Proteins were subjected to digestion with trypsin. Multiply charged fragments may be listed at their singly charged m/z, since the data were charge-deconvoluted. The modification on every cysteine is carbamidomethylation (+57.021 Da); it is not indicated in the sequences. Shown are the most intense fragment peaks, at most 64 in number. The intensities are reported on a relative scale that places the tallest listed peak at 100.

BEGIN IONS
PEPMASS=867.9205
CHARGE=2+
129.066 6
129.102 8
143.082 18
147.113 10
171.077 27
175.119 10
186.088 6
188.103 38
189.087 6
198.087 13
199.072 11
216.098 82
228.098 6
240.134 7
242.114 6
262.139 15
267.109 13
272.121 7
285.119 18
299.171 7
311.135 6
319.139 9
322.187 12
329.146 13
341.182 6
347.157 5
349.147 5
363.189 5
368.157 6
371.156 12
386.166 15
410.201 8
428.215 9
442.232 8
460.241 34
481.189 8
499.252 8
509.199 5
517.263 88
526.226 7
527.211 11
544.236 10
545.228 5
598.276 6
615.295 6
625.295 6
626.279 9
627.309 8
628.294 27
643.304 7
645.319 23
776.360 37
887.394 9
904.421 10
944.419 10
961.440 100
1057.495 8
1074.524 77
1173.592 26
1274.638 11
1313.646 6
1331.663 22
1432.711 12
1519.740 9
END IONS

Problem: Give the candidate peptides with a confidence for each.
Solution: NTSTGTVLGQMQGPTDK
Chance of being right: 99%

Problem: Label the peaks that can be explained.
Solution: 129.102 is y1-H2O, 147.113 is y1, 171.077 is TS-H2O internal, 186.088 is GQ internal, 188.103 is a2, 189.087 is TS internal, 198.087 is b2-H2O, 199.072 is b2-NH3, 216.098 is b2, 262.139 is y2, 285.119 is b3-H2O, 299.171 is LGQ internal, 347.157 is TSTG internal, 363.189 is y3, 371.156 is GPTD internal, 386.166 is b4-H2O, 442.232 is y4-H2O, 460.241 is y4, 499.252 is y5-H2O, 517.263 is y5, 544.236 is b6-H2O, 627.309 is y6-H2O, 628.294 is y6-NH3, 643.304 is b7-H2O, 645.319 is y6, 776.360 is y7, 887.394 is y8-NH3, 904.421 is y8, 944.419 is y9-NH3, 961.440 is y9, 1057.495 is y10-NH3, 1074.524 is y10, 1173.592 is y11, 1274.638 is y12, 1313.646 is y13-H2O, 1331.663 is y13, 1432.711 is y14, 1519.740 is y15

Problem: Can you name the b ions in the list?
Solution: b2.

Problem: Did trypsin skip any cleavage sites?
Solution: Missed sites: 0.

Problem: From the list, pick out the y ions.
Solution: y1, y2, y3, y4, y5, y6, y7, y8, y9, y10, y11, y12, y13, y14 and y15.

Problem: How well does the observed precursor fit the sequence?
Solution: From the calculated m/z, 867.9200, an error of +0.6 ppm follows.